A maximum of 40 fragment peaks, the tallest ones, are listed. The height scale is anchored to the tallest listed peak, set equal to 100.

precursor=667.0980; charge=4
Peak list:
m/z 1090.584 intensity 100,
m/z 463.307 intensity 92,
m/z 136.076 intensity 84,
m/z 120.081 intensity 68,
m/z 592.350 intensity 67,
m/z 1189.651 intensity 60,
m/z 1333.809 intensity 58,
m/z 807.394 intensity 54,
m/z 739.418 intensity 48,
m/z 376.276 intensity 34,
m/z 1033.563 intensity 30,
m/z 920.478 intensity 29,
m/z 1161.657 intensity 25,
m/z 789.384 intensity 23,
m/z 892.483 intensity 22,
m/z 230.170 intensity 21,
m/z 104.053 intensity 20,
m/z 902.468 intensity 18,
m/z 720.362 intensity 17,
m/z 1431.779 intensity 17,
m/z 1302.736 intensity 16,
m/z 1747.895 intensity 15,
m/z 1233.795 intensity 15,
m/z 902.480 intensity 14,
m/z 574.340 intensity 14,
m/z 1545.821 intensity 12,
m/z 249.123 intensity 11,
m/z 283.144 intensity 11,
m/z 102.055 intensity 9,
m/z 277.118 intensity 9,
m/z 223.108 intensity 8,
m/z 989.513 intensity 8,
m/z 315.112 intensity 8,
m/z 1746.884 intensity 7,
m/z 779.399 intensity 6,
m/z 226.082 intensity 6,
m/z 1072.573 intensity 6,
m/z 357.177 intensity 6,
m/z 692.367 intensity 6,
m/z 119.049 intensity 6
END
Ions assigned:
  102.055 E immonium
  104.053 M immonium
  120.081 F immonium
  136.076 Y immonium
  230.170 cleaved tag
  249.123 int(FE-28)
  277.118 int(FE)
  357.177 int(IEN)
  376.276 y1
  463.307 y2
  574.340 y3-18
  592.350 y3
  692.367 a4
  720.362 b4
  739.418 y4
  779.399 y11-18^2+
  789.384 b5-18
  807.394 b5
  892.483 a6
  902.468 b6-18
  902.480 y5
  920.478 b6
  989.513 y6
  1033.563 b7
  1072.573 b8-18
  1090.584 b8
  1161.657 a9
  1189.651 b9
  1302.736 b10
  1431.779 b11
  1545.821 b12
First choice: [TMT6plex]-HTDHSILGVIENMSYFESK[TMT6plex]
Reliability: secure
Modified residues: a TMT 6/10/11-plex tag on the N-terminus and a TMT 6/10/11-plex tag on K19 | Molecular formula: C113[13C]8H187N27[15N]2O36S | Error: +0.2 ppm | Intensity explained: 88% | Bonds covered: 15 of 18 | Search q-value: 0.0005 | Observed mass: 2664.363 Da | Stretches of unproven order: H1-H4

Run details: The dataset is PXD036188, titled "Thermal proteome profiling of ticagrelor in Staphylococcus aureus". Sample source (organism): Staphylococcus aureus. Recorded for this sample: tmt mix: ticagrelor doses and temperatures (2D thermal proteome profiling). Proteins were subjected to digestion with trypsin. Instrument = Q Exactive.